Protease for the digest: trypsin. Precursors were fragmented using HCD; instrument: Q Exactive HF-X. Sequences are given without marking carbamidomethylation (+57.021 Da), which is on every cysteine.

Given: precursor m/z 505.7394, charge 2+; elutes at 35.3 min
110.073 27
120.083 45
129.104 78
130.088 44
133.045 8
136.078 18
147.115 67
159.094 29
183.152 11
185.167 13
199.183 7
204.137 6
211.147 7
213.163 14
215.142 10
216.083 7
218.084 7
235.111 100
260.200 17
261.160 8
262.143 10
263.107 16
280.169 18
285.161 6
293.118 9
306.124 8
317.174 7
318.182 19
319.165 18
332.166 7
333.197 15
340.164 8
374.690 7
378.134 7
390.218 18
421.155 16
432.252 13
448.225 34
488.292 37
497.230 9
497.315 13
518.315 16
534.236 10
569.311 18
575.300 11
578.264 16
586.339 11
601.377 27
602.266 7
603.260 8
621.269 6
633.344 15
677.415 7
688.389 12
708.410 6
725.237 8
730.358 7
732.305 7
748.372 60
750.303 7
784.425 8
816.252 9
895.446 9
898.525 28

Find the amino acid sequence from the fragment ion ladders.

Charge 2+ and m/z 505.7394 put the neutral mass of the precursor at 1009.464 Da.

y series, C-terminal residue first, counted from water plus a proton (19.018):
y1 147.115: +128.097 = K
y2 333.197: +186.082 = W
y3 390.218: +57.021 = G
y4 518.315: +128.097 = K
y5 633.344: +115.029 = D
y6 748.372: +115.028 = D
y7 895.446: +147.074 = F
What remains between the final y ion and the whole peptide (MH+)? 115.03 = a gap consistent with D

b ladder as read from the N-terminus, with a proton (1.007) as the base:
b2 263.107: +262.100 = maybe D + F, or M + M; order not shown
b3 378.134: +115.027 = D

Reading, N- to C-terminus: <gap 115.03>FDDKGWK (unresolved stretches are given as masses).

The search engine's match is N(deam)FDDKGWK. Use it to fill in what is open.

115.03: N(deam), 115.027 by calculation
Peptide mass: 1009.451 Da (calculated).

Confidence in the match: high
Fragment annotation: 147.115 y1, 333.197 y2, 390.218 y3, 518.315 y4, 633.344 y5, 317.174 y5^2+, 748.372 y6, 374.690 y6^2+, 895.446 y7, 448.225 y7^2+, 263.107 b2, 378.134 b3, 129.104 y1-H2O, 130.088 y1-NH3, 730.358 y6-H2O, 235.111 a2, 497.230 precursor-NH3^2+, 120.083 immonium F, 159.094 immonium W